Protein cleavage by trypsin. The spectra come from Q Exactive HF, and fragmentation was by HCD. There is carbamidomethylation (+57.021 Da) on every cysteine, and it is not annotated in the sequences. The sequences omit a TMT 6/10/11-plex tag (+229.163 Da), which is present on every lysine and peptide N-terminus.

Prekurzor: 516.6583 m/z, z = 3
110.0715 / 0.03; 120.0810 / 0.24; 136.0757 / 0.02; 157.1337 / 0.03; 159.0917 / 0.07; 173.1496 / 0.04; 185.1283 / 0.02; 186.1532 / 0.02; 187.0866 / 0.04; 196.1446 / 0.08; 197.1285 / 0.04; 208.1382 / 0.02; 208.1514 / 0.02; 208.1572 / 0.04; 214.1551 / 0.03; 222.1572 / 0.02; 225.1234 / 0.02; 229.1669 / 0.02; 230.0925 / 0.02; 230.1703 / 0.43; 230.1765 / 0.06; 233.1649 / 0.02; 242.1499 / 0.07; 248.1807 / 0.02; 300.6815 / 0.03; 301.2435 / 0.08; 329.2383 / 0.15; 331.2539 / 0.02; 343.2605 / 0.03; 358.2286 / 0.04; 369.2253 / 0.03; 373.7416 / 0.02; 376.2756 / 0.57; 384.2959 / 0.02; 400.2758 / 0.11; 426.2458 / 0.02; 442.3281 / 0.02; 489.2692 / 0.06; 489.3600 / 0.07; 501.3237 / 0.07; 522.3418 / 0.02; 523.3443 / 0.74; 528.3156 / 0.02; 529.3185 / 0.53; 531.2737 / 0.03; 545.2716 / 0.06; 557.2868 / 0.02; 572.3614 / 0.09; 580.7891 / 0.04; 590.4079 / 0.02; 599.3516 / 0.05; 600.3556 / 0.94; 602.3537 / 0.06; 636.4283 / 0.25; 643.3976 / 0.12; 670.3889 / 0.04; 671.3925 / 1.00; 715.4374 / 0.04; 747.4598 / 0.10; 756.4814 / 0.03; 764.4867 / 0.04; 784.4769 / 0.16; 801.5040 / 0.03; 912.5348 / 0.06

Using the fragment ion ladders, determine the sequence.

Precursor m/z = 516.6583, charge = 3+, neutral mass = 1546.953 Da.

The y ladder begins at 19.018 (water plus a proton) and is read from the C-terminus:
y1 376.2756: +357.2578 = K(+229.16)
y2 523.3443: +147.0687 = F
y3 636.4283: +113.0840 = L/I
y4 764.4867: +128.0584 = Q
Remainder from the last y ion to MH+: 783.47 = residues not identified by this step

The b series is read from the N-terminus and starts from a proton (1.007):
b1 329.2383: +328.2310 = V with the terminal +229.16
b2 400.2758: +71.0375 = A
b3 529.3185: +129.0427 = E
b4 600.3556: +71.0371 = A
b5 671.3925: +71.0369 = A
b6 784.4769: +113.0844 = L/I
b7 912.5348: +128.0579 = Q
Step from the last b ion to MH+ less water: 617.41 = residues not identified by this step

The match is the peptide VAEAALQIFK. Its calculated mass is 1546.949 Da. Caveat: nothing in these steps tells L from I.

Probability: 99%
Matched peaks: F immonium 120.0810 | int. AL-CO 157.1337 | int. AL 185.1283 | int. LQ-CO 214.1551 | whole tag 230.1703 | int. LQ 242.1499 | a1+ 301.2435 | b1+ 329.2383 | y1+ 376.2756 | b2+ 400.2758 | a3+ 501.3237 | y2+ 523.3443 | b3+ 529.3185 | a4+ 572.3614 | b4+ 600.3556 | y3+ 636.4283 | a5+ 643.3976 | b5+ 671.3925 | y4-NH3+ 747.4598 | a6+ 756.4814 | y4+ 764.4867 | b6+ 784.4769 | b7+ 912.5348